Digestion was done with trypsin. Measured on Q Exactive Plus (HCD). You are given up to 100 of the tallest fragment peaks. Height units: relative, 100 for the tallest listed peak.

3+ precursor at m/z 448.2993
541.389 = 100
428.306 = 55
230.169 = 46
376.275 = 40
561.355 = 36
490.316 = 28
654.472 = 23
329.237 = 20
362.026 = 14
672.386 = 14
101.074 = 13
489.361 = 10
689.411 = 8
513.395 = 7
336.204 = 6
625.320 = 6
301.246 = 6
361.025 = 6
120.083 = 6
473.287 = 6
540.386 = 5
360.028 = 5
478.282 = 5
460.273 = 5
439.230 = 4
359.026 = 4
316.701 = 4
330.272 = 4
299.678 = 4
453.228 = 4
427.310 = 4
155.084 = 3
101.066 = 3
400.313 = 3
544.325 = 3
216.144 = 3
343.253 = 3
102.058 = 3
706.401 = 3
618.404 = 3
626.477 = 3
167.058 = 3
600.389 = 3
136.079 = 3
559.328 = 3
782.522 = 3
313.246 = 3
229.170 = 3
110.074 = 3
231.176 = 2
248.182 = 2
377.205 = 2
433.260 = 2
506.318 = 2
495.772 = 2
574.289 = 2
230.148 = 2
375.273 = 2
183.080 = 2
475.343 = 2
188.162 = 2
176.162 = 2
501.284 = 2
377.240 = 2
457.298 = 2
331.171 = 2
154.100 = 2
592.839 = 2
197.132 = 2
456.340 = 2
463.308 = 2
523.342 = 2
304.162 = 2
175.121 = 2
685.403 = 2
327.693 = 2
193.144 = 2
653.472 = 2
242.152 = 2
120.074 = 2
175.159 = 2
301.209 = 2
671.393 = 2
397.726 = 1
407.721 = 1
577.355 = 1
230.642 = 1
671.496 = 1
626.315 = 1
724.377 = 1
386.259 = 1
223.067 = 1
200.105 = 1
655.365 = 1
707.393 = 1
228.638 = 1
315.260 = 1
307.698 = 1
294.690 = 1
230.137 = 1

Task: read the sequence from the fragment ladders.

Precursor (3+) at m/z 448.2993: neutral mass 1341.876 Da.

y series read C-terminus first; origin at water plus a proton (19.018):
y1 376.275: +357.257 = K(+229.16)
y2 490.316: +114.041 = N
y3 561.355: +71.039 = A
y4 689.411: +128.056 = Q
Delta mass, final y ion to intact peptide (MH+): 653.47 = residues left unassigned

b series | from N-terminus | start H+ (1.007):
b1 329.237: +328.230 = V with the terminal +229.16
b2 428.306: +99.069 = V
b3 541.389: +113.083 = L/I
b4 654.472: +113.083 = L/I

The matching peptide is [+229.1629]-VVLIQANK[+229.1629]; 1341.875 Da is its calculated mass. The mass differences alone cannot distinguish L from I.

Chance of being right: 0.99
Annotation: 541.389: b3, 428.306: b2, 230.169: cleaved tag, 376.275: y1, 561.355: y3, 490.316: y2, 654.472: b4, 329.237: b1, 672.386: y4-NH3, 689.411: y4, 513.395: a3, 473.287: y2-NH3, 400.313: a2, 544.325: y3-NH3, 626.477: a4